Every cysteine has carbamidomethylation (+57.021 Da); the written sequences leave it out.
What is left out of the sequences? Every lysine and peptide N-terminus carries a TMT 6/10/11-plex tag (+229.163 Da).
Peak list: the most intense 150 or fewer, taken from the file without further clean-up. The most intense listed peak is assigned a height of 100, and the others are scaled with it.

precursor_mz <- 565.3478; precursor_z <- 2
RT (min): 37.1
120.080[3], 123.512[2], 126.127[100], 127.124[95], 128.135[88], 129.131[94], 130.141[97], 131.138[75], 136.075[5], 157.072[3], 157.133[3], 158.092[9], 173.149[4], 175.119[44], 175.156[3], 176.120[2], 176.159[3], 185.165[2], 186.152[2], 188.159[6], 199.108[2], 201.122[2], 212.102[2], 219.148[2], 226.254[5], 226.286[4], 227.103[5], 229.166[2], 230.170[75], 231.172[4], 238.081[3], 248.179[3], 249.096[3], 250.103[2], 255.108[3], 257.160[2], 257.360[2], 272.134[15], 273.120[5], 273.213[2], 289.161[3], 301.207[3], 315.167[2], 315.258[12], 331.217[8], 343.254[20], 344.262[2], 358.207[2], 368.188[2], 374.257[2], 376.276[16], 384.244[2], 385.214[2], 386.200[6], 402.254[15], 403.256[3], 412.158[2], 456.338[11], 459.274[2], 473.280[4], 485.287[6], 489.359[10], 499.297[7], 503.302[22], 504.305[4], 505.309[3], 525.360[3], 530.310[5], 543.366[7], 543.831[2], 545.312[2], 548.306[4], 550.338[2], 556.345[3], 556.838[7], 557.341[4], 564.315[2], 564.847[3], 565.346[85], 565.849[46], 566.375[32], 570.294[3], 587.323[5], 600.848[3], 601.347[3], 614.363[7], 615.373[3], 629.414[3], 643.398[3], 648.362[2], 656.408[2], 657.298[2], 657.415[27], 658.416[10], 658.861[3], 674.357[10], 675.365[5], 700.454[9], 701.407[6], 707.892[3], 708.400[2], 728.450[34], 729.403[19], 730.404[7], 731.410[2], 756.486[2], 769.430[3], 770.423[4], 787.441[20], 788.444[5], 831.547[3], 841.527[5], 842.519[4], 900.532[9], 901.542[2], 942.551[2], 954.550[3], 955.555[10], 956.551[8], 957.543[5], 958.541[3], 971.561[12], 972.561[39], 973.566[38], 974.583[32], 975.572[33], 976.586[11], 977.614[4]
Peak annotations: y1 +R = 175.119; y2 +N = 289.161; y4 +AI = 473.280; y5 +N = 587.323; y6 +S = 674.357; y7 +L = 787.441; b1 +L = 343.254; b2 +L = 456.338; b3 +S = 543.366; b4 +N = 657.415; b5 +A = 728.450; b6 +I = 841.527; y1-NH3 = 158.092; y2-NH3 = 272.134; y3-NH3 = 385.214; y5-NH3 = 570.294; y7-H2O = 769.430; y7-NH3 = 770.423; b3-H2O = 525.360; a1 = 315.258; a4 = 629.414; a5 = 700.454; parent-H2O²⁺ = 556.345; parent-NH3²⁺ = 556.838; parent²⁺ = 565.346; int(SNA-H2O) = 255.108; int(SNA) = 273.120; int(LSN) = 315.167; int(LSNA) = 386.200; whole tag = 230.170; reporter = 126.127; reporter = 127.124; reporter = 128.135; reporter = 129.131; reporter = 130.141; reporter = 131.138; y1 isotope = 176.120; whole tag isotope = 231.172; parent-NH3²⁺ isotope = 557.341; parent²⁺ isotope = 565.849; b4 isotope = 658.416; y6 isotope = 675.365; y7 isotope = 788.444
Candidates:
- LLSNAINR | firm
Calculated mass: 1128.6818 Da; Precursor error: -0.7 ppm; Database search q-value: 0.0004; Protein: E3 ubiquitin-protein ligase SMURF2 (SMURF2, Q9HAU4); Position in protein: 99-106; Species: Homo sapiens; Observed mass: 1128.681 Da

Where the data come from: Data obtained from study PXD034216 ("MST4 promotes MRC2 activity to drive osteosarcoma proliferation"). Organism of origin: Homo sapiens. Experimental condition: strain: SaOS-2; material: osteosarcoma cells; tmt mix: MST4 overexpression and empty vector control, three replicates each. The digest was prepared with trypsin. The fragmentation method was HCD, and the measurements were made on Orbitrap Fusion.